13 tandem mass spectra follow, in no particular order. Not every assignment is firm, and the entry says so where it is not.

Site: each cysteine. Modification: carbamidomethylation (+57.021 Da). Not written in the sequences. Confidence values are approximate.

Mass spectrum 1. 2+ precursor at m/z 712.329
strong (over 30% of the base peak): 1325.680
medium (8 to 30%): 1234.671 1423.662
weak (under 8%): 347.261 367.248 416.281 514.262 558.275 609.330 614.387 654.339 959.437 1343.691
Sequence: IPRPS[Phospho]VSQGCSR, very weak; alternatively IPRPSVS[Phospho]QGCSR, very weak; alternatively IPRPSVSQGCS[Phospho]R, very weak
Peak identities under the best match:
ion	m/z
b3	367.248
y10-H3PO4^2	558.275
y9-H3PO4	959.437

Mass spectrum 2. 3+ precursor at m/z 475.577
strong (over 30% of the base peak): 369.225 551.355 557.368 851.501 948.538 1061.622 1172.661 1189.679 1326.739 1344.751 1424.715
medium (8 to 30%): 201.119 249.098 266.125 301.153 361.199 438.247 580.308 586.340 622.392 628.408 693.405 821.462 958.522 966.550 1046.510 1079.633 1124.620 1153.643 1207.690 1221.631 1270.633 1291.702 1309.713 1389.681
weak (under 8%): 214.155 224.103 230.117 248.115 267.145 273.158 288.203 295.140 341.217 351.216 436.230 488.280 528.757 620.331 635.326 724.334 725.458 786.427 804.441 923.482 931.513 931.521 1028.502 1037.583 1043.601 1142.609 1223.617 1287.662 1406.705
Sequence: HQLGPSLRS[Phospho]PPR, strong
Share of listed intensity explained: 42% | Cleavages seen: 6 of 11 | Organism: Homo sapiens
Peak identities:
ion	m/z
b2-H2O	248.115
b2-NH3	249.098
b2	266.125
b5^2	267.145
a3	351.216
b3-H2O	361.199
y3	369.225
b4	436.230
y4-H3PO4	438.247
b9^2	528.757
y10^2	580.308
y11-H2O^2	635.326
y9-H3PO4	948.538
b9-H3PO4	958.522
y9-H2O	1028.502
y9	1046.510
y10-H3PO4	1061.622
y11-H3PO4	1189.679
y11-NH3	1270.633
y11	1287.662
precursor	1424.715

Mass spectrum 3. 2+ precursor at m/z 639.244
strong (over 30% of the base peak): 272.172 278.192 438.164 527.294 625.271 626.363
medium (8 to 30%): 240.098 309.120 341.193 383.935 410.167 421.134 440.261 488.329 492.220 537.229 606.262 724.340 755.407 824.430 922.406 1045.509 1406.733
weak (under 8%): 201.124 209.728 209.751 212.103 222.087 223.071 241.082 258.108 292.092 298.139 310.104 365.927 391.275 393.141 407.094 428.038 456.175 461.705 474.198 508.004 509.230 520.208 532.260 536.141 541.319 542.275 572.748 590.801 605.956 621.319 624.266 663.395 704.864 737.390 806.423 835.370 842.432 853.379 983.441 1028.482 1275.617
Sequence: EQS[Phospho]EVSVS[Phospho]PR, very strong
Share of listed intensity explained: 48% | Cleavages seen: 5 of 9 | Organism: Homo sapiens
Peak identities:
ion	m/z
b2-H2O	240.098
b2-NH3	241.082
b2	258.108
y2	272.172
y3-H3PO4	341.193
b3-H2O	407.094
y4-H3PO4	440.261
b4-H3PO4	456.175
y8-H3PO4^2	461.705
y5-H3PO4	527.294
b4-H2O	536.141
y5	625.271
y6-H3PO4	626.363
y6	724.340
y7-H3PO4	755.407
y7-H2O	835.370
y7	853.379
y8-H3PO4	922.406

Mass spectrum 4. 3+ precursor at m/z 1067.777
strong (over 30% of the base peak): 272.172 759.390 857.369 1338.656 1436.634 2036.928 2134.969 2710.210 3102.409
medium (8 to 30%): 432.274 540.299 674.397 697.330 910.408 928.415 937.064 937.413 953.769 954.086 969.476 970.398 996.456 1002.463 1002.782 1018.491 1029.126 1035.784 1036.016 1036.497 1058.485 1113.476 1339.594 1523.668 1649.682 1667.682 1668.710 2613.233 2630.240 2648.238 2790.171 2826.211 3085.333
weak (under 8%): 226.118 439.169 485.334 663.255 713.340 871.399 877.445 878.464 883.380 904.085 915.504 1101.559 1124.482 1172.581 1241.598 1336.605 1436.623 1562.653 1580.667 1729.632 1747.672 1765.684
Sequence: EDPQARPLEGSSS[Phospho]EDSPPEGQAPPSHS[Phospho]PR, very weak; alternatively EDPQARPLEGSS[Phospho]SEDSPPEGQAPPSHS[Phospho]PR, very weak; alternatively EDPQARPLEGS[Phospho]SSEDSPPEGQAPPSHS[Phospho]PR, very weak
Organism: Homo sapiens
Peak identities under the best match:
ion	m/z
y2	272.172
y3	439.169
y5	663.255
b6	697.330
y14-H3PO4^2	713.340
y7-H3PO4	759.390
y7	857.369
y8-H2O	910.408
y8	928.415
b9-H2O	1018.491
b9	1036.497
y10	1113.476
y12-H3PO4	1241.598
b13-H3PO4	1336.605
y13-H3PO4	1338.656
y12	1339.594
y13	1436.634
y14	1523.668
b15-H3PO4	1580.667
b16-H3PO4	1667.682
b16-H2O	1747.672
b16	1765.684

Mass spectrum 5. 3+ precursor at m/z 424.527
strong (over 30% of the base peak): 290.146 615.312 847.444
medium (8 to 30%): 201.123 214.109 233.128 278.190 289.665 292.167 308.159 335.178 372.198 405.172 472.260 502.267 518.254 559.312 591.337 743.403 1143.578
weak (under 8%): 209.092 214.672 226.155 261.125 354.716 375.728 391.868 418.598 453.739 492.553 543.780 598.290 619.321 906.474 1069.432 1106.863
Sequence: ST[Phospho]PYKPIDDR, strong; alternatively S[Phospho]TPYKPIDDR, very weak
Share of listed intensity explained: 60% | Cleavages seen: 7 of 9 | Organism: Homo sapiens
Peak identities under the best match:
ion	m/z
KP internal	226.155
PY-CO internal	233.128
PY internal	261.125
y2	290.146
YK internal	292.167
y5^2	308.159
y8^3	335.178
precursor-H3PO4^3	391.868
y3	405.172
y7^2	453.739
y8^2	502.267
y4	518.254
y9-H3PO4^2	543.780
y5-NH3	598.290
y5	615.312
y6	743.403
y7	906.474

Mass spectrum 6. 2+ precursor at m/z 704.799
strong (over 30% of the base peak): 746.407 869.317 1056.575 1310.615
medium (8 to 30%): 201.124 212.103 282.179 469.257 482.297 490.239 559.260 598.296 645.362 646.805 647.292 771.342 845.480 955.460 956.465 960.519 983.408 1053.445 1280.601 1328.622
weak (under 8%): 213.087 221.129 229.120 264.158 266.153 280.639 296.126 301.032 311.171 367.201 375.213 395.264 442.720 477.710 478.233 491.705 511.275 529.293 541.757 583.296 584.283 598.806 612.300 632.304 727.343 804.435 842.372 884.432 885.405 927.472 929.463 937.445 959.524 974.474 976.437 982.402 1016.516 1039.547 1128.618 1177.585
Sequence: DLAS[Phospho]SRDDFFR, weak; alternatively DLASS[Phospho]RDDFFR, very weak
Organism: Homo sapiens
Peak identities under the best match:
ion	m/z
a2	201.124
b2	229.120
y3	469.257
y9-H3PO4^2	541.757
y4	584.283
y10-H3PO4^2	598.296
b6-H3PO4	612.300
y10^2	647.292
b7-H3PO4	727.343
b8-H3PO4	842.372

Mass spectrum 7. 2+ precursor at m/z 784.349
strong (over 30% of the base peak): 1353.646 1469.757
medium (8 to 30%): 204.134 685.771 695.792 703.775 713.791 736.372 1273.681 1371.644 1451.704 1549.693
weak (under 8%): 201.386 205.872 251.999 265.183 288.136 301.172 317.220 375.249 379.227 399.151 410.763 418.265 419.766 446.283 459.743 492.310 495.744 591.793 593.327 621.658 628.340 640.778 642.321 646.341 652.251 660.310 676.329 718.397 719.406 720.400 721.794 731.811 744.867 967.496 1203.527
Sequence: WTSQHS[Phospho]NTQTLGK, weak; alternatively WTSQHSNT[Phospho]QTLGK, very weak; alternatively WTS[Phospho]QHSNTQTLGK, very weak
Organism: Homo sapiens
Peak identities under the best match:
ion	m/z
y2	204.134
b2	288.136
y3	317.220
y4	418.265
y11-H3PO4^2	591.793
y11^2	640.778
y12-H3PO4^2	642.321
y9-H3PO4	967.496

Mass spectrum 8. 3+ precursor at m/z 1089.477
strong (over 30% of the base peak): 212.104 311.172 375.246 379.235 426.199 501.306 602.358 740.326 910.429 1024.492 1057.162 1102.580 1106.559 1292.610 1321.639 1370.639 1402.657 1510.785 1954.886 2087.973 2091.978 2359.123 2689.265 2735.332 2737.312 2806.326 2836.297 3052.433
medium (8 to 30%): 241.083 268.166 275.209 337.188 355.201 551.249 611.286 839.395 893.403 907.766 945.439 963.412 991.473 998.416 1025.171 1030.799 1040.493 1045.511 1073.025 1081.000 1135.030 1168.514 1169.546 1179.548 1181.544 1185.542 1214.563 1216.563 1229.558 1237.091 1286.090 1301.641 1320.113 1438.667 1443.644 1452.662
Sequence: GPLNSESSNQSLCSVGSLS[Phospho]DKEVET[Phospho]PEKK, very weak; alternatively GPLNSESSNQSLCSVGS[Phospho]LSDKEVET[Phospho]PEKK, very weak; alternatively GPLNSESSNQSLCSVGS[Phospho]LS[Phospho]DKEVETPEKK, very weak; alternatively GPLNSESSNQSLCS[Phospho]VGSLSDKEVET[Phospho]PEKK, very weak
Peak identities under the best match:
ion	m/z
b3	268.166
y2	275.209
y4	501.306
y7-NH3	893.403
y7	910.429
b23-H3PO4^2	1179.548
b12	1214.563
y23-H3PO4^2	1286.090
y17-H3PO4	1954.886

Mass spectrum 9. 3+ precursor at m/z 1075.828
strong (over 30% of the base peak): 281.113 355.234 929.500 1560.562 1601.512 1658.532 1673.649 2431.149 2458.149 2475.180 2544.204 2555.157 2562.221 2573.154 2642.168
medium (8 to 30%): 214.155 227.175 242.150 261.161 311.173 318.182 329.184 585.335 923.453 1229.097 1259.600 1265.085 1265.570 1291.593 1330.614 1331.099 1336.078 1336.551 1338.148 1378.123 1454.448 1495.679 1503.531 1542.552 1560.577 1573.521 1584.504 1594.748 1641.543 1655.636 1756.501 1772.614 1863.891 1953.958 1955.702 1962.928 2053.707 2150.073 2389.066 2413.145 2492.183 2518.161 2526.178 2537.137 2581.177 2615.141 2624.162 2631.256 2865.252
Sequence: LLQISPSS[Phospho]GTTVTS[Phospho]VVGFSCDGMRPEAIR, very weak; alternatively LLQISPSS[Phospho]GTTVT[Phospho]SVVGFSCDGMRPEAIR, very weak; alternatively LLQISPS[Phospho]SGTTVTS[Phospho]VVGFSCDGMRPEAIR, very weak; alternatively LLQISPS[Phospho]SGTTVT[Phospho]SVVGFSCDGMRPEAIR, very weak
Peak identities under the best match:
ion	m/z
b2	227.175
QIS-H2O internal	311.173
QIS internal	329.184
b3	355.234
y5	585.335
y8	929.500
y11	1291.593
y24^2	1336.078
y13	1495.679
y14	1594.748
y17-H3PO4	1863.891
y22-H3PO4	2389.066
y24-H3PO4	2573.154

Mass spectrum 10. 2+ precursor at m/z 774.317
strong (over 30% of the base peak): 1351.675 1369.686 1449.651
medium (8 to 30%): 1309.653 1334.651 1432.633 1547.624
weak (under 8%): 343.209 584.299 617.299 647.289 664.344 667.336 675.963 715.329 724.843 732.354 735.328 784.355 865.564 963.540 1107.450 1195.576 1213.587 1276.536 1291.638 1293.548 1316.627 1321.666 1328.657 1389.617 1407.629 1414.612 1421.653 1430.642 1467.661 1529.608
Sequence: RGGSGYHS[Phospho]RS[Phospho]PAR, strong
Share of listed intensity explained: 8% | Cleavages seen: 2 of 12 | Organism: Homo sapiens
Peak identities:
ion	m/z
y3	343.209
y12-H3PO4^2	647.289
b7	715.329
y6-H3PO4	735.328
b8-H3PO4	784.355
b10-H3PO4	1107.450
y12-H3PO4	1293.548
precursor	1547.624

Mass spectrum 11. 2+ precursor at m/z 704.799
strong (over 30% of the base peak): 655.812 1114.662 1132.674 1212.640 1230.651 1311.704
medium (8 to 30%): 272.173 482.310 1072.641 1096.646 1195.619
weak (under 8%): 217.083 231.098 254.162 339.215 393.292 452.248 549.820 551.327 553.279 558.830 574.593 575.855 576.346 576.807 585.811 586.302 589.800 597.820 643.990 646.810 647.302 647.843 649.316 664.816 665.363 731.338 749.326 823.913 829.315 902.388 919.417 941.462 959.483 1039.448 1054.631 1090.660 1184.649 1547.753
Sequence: [Gln->pyro-Glu]-QTS[Phospho]PVPSPLS[Phospho]PR, very weak; alternatively [Gln->pyro-Glu]-QT[Phospho]SPVPSPLS[Phospho]PR, very weak
Peak identities under the best match:
ion	m/z
y2-H2O	254.162
y2	272.173
y5-H3PO4	551.327
y5	649.316
precursor-H3PO4^2	655.812
b10-H3PO4	1039.448

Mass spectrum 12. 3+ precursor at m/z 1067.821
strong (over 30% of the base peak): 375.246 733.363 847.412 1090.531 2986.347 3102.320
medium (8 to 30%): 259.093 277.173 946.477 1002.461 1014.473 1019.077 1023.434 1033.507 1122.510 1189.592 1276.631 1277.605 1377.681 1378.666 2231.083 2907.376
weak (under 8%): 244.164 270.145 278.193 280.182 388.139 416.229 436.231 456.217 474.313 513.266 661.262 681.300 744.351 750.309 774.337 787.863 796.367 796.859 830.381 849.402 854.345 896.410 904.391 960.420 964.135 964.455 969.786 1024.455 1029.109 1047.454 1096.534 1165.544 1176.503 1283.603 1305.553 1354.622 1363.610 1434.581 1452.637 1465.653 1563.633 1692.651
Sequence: TEQGGAHFSVS[Phospho]SLAEGSVTSVGSVNPAENFR, weak; alternatively TEQGGAHFSVSS[Phospho]LAEGSVTSVGSVNPAENFR, very weak; alternatively TEQGGAHFS[Phospho]VSSLAEGSVTSVGSVNPAENFR, very weak
Organism: Homo sapiens
Peak identities under the best match:
ion	m/z
y3	436.231
b7	681.300
y6	733.363
y7-NH3	830.381
y7	847.412
b17-H2O^2	854.345
b18-NH3^2	904.391
y8	946.477
b10	1014.473
y9	1033.507
b21-H2O^2	1047.454
y10	1090.531
y11	1189.592
y12	1276.631
b13-H3PO4	1283.603
y13	1377.681
b14	1452.637
b15-H2O	1563.633

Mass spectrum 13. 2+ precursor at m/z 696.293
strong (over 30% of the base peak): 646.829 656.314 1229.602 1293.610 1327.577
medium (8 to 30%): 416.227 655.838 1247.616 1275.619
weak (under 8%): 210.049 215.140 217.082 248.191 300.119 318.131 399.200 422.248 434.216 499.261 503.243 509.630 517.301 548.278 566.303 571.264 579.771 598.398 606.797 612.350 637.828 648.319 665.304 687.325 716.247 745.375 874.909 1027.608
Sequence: YNRS[Phospho]DIM[Oxidation]PSGR, strong
Share of listed intensity explained: 6% | Cleavages seen: 3 of 10 | Organism: Homo sapiens
Peak identities:
ion	m/z
y4-NH3	399.200
y4	416.227
b3	434.216
y5-CH4SO	499.261
b4-H3PO4	503.243
y6-CH4SO	612.350
b5	716.247

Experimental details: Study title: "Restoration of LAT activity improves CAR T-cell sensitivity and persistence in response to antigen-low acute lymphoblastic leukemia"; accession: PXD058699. Derived from Homo sapiens. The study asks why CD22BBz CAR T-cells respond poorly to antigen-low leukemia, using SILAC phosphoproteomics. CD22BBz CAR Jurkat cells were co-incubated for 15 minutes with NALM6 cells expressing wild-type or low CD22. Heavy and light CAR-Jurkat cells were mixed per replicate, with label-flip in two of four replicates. Proteins were cut into peptides with trypsin. Spectra were acquired on Q Exactive HF-X. These are deconvoluted peaks, so an ion of higher charge, the precursor included, can appear at its 1+ m/z.